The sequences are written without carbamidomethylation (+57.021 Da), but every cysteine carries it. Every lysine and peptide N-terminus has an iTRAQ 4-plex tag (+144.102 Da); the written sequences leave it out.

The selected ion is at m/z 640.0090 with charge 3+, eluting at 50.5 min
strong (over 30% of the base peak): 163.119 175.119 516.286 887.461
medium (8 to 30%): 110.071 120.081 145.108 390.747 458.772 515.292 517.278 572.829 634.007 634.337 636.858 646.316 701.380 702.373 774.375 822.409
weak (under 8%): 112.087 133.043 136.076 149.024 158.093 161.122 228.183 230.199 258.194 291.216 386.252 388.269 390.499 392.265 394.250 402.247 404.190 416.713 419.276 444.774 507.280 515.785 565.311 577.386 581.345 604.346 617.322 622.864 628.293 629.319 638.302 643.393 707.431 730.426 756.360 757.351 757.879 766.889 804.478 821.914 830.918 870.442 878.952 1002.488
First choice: LQEKEDLQELNDR (secure, 99%)
Modifications: only the fixed ones
Formula: C75[13C]6H136N22[15N]2O29
Precursor mass error: +0.2 ppm
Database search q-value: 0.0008
Protein's organism: Homo sapiens
Residues whose order the peaks leave open: N11-D12
Assigned peaks:
m/z 112.087: imm(R-NH3)
m/z 145.108: tag ion
m/z 158.093: y1-NH3
m/z 175.119: y1
m/z 230.199: a1
m/z 258.194: b1
m/z 386.252: b2
m/z 394.250: b4++
m/z 402.247: int(EK)
m/z 404.190: y3
m/z 458.772: b5++
m/z 507.280: b6-H2O++
m/z 515.292: b3
m/z 516.286: b6++
m/z 517.278: y4
m/z 572.829: b7++
m/z 634.007: precursor-H2O+++
m/z 634.337: precursor-NH3+++
m/z 636.858: b8++
m/z 646.316: y5
m/z 701.380: b9++
m/z 702.373: y10++
m/z 756.360: y6-H2O
m/z 757.351: y6-NH3
m/z 757.879: y11-H2O++
m/z 766.889: y11++
m/z 774.375: y6
m/z 821.914: y12-H2O++
m/z 822.409: y12-NH3++
m/z 830.918: y12++
m/z 870.442: y7-NH3
m/z 887.461: y7
m/z 1002.488: y8

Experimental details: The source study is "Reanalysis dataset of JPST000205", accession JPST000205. This one is from Homo sapiens. Sample details: strain: HCT116; material: cells; health: colorectal cancer; itraq mix: metastatic clone (116, 117) vs non-metastatic parent clone (114, 115). Cleavage enzyme: trypsin. The data come from LTQ Orbitrap Velos.